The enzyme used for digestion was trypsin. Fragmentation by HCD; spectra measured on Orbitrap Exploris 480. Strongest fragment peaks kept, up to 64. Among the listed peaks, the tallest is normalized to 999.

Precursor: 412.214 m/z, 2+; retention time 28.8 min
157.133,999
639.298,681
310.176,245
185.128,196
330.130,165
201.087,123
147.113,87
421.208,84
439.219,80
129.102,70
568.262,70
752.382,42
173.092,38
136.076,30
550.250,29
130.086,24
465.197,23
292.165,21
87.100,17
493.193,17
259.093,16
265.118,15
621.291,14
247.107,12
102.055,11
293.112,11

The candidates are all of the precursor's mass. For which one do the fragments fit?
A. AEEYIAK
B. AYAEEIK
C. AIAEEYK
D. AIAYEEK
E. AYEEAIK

Result: C, AIAEEYK. Match counts for b and y ions: 5 for A, 2 for B, 7 for C, 5 for D and 3 for E.

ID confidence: 0.99
Fragment matches:
y1 147.113
y2 310.176
y3 439.219
y4 568.262
y5 639.298
y6 752.382
b2 185.128
y1-H2O 129.102
y1-NH3 130.086
y2-H2O 292.165
y3-H2O 421.208
y4-H2O 550.250
y5-H2O 621.291
a2 157.133
int AE-CO 173.092
int AE 201.087
int EE 259.093
int EY-CO 265.118
int EY 293.112
int AEE 330.130
int AEEY 493.193
E immonium 102.055
Y immonium 136.076